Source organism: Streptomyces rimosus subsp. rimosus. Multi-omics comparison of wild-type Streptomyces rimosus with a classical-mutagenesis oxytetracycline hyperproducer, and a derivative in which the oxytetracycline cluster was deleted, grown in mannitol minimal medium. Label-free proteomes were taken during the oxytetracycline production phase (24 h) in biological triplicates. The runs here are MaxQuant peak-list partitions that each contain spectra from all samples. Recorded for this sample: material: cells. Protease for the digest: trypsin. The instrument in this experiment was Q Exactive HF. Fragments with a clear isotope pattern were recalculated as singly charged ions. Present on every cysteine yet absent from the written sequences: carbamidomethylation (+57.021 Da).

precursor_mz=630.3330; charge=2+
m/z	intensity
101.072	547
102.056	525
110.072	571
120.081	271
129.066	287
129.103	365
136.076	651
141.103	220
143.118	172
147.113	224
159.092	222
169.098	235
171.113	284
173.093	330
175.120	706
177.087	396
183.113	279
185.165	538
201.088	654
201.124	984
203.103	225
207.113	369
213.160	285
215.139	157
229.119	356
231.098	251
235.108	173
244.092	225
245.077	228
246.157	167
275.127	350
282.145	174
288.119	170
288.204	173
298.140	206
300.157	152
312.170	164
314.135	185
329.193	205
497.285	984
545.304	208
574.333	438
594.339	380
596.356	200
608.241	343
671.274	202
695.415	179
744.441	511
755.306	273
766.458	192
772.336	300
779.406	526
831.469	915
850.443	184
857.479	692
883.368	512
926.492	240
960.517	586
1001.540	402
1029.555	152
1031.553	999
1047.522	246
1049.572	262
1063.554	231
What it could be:
#1 EVAESGLSQALR: 99%
PTMs: none | Precursor mass error: -0.2 ppm | Share of listed intensity explained: 32% | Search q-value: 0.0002 | Protein's organism: Streptomyces rimosus | Neutral mass: 1258.651 Da | Order taken from the database: E1-V2, G6-L7, S8-A10
Matched peaks:
* 101.072 = immonium Q
* 102.056 = a1
* 175.120 = y1
* 201.124 = a2
* 229.119 = b2
* 282.145 = b3-H2O
* 288.119 = AES internal
* 288.204 = y2
* 300.157 = b3
* 574.333 = y5
* 744.441 = y7
* 831.469 = y8
* 960.517 = y9
* 1031.553 = y10